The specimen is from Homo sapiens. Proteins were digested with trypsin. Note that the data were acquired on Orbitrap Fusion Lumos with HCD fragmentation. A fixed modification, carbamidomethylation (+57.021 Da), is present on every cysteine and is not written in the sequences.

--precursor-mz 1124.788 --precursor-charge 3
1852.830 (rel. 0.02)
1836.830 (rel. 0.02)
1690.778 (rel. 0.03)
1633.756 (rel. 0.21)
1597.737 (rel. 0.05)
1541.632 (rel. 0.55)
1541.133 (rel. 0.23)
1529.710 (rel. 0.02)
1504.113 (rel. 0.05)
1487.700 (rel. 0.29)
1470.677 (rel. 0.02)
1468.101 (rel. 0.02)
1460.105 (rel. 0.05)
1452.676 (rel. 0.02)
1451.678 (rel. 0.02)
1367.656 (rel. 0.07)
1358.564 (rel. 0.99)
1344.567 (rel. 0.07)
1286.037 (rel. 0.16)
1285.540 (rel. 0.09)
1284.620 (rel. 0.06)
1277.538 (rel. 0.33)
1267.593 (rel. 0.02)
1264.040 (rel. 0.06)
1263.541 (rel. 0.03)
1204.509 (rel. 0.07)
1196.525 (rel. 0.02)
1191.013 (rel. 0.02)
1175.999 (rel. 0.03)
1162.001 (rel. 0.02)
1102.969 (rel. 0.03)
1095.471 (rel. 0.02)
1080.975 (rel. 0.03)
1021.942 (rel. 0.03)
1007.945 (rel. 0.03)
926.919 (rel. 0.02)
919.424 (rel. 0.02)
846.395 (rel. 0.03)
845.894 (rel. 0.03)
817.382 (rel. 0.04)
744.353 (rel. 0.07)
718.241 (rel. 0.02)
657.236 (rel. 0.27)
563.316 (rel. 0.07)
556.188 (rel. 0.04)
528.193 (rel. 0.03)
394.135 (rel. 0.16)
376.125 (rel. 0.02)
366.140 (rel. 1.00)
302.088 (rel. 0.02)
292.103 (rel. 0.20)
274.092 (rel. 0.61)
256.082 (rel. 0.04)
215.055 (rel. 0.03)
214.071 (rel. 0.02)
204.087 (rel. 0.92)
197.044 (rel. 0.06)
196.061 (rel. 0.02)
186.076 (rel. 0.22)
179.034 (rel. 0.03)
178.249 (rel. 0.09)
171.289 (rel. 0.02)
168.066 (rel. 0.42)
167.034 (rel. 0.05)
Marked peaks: -
Peptide: not identified
Precursor neutral mass: 3371.342 Da